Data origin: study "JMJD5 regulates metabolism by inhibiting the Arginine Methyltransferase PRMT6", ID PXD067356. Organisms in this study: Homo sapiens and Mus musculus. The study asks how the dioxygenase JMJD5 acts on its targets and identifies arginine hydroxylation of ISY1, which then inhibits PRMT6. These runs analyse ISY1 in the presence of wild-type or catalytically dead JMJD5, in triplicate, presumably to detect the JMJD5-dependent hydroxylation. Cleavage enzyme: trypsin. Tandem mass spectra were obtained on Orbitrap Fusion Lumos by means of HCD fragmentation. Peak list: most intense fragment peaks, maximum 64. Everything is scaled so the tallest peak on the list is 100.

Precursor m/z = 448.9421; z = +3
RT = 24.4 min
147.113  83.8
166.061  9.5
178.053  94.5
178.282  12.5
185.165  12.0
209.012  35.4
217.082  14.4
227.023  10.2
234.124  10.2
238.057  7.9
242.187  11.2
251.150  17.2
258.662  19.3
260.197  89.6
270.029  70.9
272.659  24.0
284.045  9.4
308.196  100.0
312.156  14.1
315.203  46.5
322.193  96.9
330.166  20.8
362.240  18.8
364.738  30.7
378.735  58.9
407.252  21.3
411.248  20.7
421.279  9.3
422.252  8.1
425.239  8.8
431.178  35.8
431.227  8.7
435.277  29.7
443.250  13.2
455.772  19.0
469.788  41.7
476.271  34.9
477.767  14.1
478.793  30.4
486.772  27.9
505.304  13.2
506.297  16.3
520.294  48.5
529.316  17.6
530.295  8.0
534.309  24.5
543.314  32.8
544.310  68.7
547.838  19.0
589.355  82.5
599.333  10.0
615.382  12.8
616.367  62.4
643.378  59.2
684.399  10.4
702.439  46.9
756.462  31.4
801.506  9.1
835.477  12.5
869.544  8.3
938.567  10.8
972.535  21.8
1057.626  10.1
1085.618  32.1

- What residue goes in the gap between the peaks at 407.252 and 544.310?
  gap=137.058; residue=histidine (H); residue mass=137.059

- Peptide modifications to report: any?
  No, nothing to report.

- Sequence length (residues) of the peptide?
  11 residues long.

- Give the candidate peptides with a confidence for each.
  IHRHVILSEIK
Conf.: near certain

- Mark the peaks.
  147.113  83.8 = y1
166.061  9.5 = ?
178.053  94.5 = ?
178.282  12.5 = ?
185.165  12.0 = ?
209.012  35.4 = ?
217.082  14.4 = int(SE)
227.023  10.2 = ?
234.124  10.2 = ?
238.057  7.9 = ?
242.187  11.2 = y2-H2O
251.150  17.2 = b2
258.662  19.3 = ?
260.197  89.6 = y2
270.029  70.9 = ?
272.659  24.0 = b4++
284.045  9.4 = ?
308.196  100.0 = ?
312.156  14.1 = int(LSE-H2O)
315.203  46.5 = ?
322.193  96.9 = b5++
330.166  20.8 = int(LSE)
362.240  18.8 = ?
364.738  30.7 = ?
378.735  58.9 = b6++
407.252  21.3 = b3
411.248  20.7 = y10+++
421.279  9.3 = ?
422.252  8.1 = ?
425.239  8.8 = ?
431.178  35.8 = ?
431.227  8.7 = int(HRH)
435.277  29.7 = b7++
443.250  13.2 = int(ILSE)
455.772  19.0 = ?
469.788  41.7 = y8++
476.271  34.9 = y4
477.767  14.1 = ?
478.793  30.4 = b8++
486.772  27.9 = ?
505.304  13.2 = ?
506.297  16.3 = ?
520.294  48.5 = ?
529.316  17.6 = ?
530.295  8.0 = int(HRHV)
534.309  24.5 = b9-H2O++
543.314  32.8 = b9++
544.310  68.7 = b4
547.838  19.0 = y9++
589.355  82.5 = y5
599.333  10.0 = ?
615.382  12.8 = a5
616.367  62.4 = y10++
643.378  59.2 = b5
684.399  10.4 = ?
702.439  46.9 = y6
756.462  31.4 = b6
801.506  9.1 = y7
835.477  12.5 = ?
869.544  8.3 = b7
938.567  10.8 = y8
972.535  21.8 = ?
1057.626  10.1 = a9
1085.618  32.1 = b9